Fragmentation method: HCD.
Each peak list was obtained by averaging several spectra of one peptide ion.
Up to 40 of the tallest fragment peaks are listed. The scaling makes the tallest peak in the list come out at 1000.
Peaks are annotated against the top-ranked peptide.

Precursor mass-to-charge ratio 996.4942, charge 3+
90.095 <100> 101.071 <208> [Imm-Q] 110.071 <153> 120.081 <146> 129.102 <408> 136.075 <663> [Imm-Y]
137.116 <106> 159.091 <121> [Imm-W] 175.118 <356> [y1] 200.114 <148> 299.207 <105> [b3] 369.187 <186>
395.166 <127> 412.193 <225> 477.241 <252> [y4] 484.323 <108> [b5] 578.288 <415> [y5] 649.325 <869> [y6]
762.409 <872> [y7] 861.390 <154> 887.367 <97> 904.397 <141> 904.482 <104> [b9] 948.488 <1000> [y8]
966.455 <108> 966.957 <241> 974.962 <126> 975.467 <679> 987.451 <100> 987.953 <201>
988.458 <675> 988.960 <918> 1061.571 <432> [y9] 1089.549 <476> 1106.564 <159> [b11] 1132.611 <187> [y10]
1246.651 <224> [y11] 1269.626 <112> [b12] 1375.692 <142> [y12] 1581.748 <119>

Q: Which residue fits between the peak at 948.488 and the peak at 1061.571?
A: The match is leucine or isoleucine (L/I): gap 113.083, residue mass 113.084.

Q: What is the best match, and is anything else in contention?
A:
1) KAVGKGAYEMAYSQQENALWLATSQSR	firm

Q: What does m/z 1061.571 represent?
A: The signal at m/z 1061.571 is annotated y9: the last 9 residues (LWLATSQSR), charge 1+.

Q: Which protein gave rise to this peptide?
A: Uncharacterized protein YncE (yncE, P76116), residues 37 to 63.